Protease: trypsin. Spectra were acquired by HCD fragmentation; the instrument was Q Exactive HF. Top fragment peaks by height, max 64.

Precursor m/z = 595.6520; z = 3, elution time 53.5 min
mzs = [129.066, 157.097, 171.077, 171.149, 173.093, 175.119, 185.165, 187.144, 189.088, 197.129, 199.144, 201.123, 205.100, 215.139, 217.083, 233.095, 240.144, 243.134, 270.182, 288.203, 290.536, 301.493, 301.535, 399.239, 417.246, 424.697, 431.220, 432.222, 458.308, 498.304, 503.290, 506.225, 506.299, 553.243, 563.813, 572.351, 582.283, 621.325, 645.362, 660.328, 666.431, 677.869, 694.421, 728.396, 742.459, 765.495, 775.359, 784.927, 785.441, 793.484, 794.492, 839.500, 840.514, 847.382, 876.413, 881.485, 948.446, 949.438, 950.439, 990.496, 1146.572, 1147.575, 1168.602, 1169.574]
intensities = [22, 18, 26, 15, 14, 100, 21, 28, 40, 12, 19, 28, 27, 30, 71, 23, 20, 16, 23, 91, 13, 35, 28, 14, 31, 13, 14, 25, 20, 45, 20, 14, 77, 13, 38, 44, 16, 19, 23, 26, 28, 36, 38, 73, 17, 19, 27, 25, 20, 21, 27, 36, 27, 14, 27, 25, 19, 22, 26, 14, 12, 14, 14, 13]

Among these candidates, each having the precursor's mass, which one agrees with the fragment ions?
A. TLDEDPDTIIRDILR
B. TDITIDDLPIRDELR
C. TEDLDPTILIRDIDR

B, that is, TDITIDDLPIRDELR.

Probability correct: 0.99
Ions assigned:
- y(1)+, 175.119
- a(2)+, 189.088
- b(2)+, 217.083
- y(2)+, 288.203
- y(3)-H2O+, 399.239
- y(3)+, 417.246
- b(4)+, 431.220
- y(8)++, 506.299
- y(9)++, 563.813
- y(10)++, 621.325
- y(11)++, 677.869
- y(12)++, 728.396
- y(13)++, 784.927
- y(7)-NH3+, 881.485